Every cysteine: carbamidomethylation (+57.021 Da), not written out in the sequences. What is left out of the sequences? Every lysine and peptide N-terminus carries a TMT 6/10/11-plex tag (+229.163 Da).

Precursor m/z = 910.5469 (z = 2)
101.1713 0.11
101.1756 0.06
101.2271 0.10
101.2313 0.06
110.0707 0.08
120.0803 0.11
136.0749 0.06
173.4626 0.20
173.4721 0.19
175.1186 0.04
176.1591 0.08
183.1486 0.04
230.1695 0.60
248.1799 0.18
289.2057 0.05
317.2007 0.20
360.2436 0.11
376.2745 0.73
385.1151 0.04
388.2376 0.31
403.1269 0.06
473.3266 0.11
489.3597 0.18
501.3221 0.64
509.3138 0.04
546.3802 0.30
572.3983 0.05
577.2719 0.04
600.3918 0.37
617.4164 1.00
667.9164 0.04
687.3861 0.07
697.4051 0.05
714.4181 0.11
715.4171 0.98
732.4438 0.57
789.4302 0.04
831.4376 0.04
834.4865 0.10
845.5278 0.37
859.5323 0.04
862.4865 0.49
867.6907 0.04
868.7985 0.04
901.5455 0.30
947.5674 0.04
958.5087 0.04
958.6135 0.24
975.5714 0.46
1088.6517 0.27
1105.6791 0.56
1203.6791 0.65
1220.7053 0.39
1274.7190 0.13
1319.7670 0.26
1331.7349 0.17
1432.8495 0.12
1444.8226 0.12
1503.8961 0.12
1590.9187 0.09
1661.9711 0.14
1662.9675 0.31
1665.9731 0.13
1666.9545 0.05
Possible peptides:
* SALVDFLIN[+0.9840]AGIK | secure
Elemental formula: C79[13C]8H144N16[15N]2O23; Calculated mass: 1819.0861 Da; Precursor error: -3.8 ppm; Bond coverage: 12 of 12; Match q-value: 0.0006; Protein's organism: Chaetomium thermophilum
Ions assigned: 376.2745 = y1 +K, 489.3597 = y2 +I, 546.3802 = y3 +G, 617.4164 = y4 +A, 732.4438 = y5 +N[+0.9840], 845.5278 = y6 +I, 958.6135 = y7 +L, 1105.6791 = y8 +F, 1220.7053 = y9 +D, 1319.7670 = y10 +V, 1432.8495 = y11 +L, 1503.8961 = y12 +A, 317.2007 = b1 +S, 388.2376 = b2 +A, 501.3221 = b3 +L, 600.3918 = b4 +V, 715.4171 = b5 +D, 862.4865 = b6 +F, 975.5714 = b7 +L, 1088.6517 = b8 +I, 1203.6791 = b9 +N[+0.9840], 1274.7190 = b10 +A, 1331.7349 = b11 +G, 1444.8226 = b12 +I, 697.4051 = b5-H2O, 289.2057 = a1, 360.2436 = a2, 473.3266 = a3, 572.3983 = a4, 834.4865 = a6, 947.5674 = a7, 901.5455 = prec-H2O++, 120.0803 = imm F, 230.1695 = intact tag

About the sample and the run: organism=Thermochaetoides thermophila. Conditions of this sample: strain: CGMCC 3.17990; material: mycelium; medium: CCM medium; time: 3 days growth; temperature: 30, 50 and 55 °C mixed in one TMT set; fraction: 18. The proteins had been digested by trypsin. How were the spectra acquired? On Q Exactive Plus, using HCD.